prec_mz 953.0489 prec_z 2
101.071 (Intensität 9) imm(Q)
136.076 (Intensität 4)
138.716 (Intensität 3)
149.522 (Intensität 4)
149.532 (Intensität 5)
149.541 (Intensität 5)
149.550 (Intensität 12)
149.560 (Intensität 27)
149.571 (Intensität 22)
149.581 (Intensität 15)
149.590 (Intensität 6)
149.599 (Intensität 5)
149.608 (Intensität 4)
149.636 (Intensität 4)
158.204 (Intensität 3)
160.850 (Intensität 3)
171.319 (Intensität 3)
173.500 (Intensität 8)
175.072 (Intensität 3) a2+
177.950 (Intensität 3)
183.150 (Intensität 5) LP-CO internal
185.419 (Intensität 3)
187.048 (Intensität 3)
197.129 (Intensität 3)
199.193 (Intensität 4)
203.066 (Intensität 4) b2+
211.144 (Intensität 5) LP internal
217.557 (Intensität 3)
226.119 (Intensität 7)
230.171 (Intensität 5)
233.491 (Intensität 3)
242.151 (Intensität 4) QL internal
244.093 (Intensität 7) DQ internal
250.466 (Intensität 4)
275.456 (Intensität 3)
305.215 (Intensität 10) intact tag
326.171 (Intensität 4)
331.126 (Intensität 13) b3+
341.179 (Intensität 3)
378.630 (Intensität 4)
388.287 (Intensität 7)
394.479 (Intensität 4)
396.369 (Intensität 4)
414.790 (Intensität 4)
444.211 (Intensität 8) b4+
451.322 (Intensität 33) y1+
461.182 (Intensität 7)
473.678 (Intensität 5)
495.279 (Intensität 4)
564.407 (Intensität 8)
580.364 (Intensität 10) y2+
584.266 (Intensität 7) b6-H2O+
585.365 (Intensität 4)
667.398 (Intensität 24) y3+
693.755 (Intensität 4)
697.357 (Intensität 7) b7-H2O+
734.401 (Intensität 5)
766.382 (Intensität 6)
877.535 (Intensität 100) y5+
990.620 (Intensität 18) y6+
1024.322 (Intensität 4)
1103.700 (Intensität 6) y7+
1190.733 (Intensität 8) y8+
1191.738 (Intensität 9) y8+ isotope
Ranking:
* SDQLTGLSLLPLSEK(+304.21) 99%
PTMs: a TMTpro tag on K15
Calculated mass: 1904.0791 Da
Explained intensity: 53%
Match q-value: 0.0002
Source protein: Plectin (Plec, Q9QXS1)
Residues: 3345-3359
Order not shown by the fragments: S1-D2, T5-L7, P11-L12

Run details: Sample from Mus musculus. Digested with trypsin. The mass spectrometer used was Orbitrap Fusion, with HCD as the fragmentation method.